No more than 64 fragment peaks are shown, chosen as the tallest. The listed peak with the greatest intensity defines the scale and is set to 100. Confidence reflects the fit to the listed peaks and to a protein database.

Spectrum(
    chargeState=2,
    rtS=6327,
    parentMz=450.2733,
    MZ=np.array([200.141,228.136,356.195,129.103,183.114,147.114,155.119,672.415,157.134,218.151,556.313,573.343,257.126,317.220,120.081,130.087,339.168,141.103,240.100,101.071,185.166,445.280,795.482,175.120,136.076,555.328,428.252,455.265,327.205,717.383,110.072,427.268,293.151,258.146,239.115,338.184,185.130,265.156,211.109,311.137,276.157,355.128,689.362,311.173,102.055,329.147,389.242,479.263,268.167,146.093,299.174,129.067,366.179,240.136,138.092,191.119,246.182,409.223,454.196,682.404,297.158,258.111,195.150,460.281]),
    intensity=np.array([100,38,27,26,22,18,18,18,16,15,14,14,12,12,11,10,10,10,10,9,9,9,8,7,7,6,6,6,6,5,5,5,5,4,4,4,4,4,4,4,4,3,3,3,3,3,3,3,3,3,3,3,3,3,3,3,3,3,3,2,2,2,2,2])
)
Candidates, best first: {"NLVQQVAK": "90%"}
Modifications: none; Molecular formula: C39H70N12O12; Precursor error: +9.4 ppm; Share of listed intensity explained: 60%; Bond coverage: 6 of 7; Precursor neutral mass: 898.532 Da; Order not fixed by the main ion series: N1-L2
Identified fragments:
200.141 a2+
228.136 b2+
356.195 int. VQQ
129.103 y1-H2O+
147.114 y1+
672.415 y6+
218.151 y2+
556.313 y5-NH3+
573.343 y5+
257.126 int. QQ
317.220 y3+
130.087 y1-NH3+
101.071 Q immonium
445.280 y4+
428.252 y4-NH3+
455.265 b4+
327.205 b3+
427.268 y4-H2O+
211.109 b2-NH3+
299.174 int. QVA

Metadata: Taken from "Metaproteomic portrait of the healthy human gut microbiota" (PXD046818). Re-analysis of ten public label-free fecal metaproteomics datasets from healthy adults across several countries, aiming to define core and variable gut microbial functions and taxon contributions to metabolic pathways. Results are rank-based or averaged across datasets because preparation and analytical methods differ. Sample details: organism: human gut metagenome; material: feces; clinical group: healthy. The proteins had been digested by trypsin. Instrument used: orbitrap. Fragmentation used: HCD.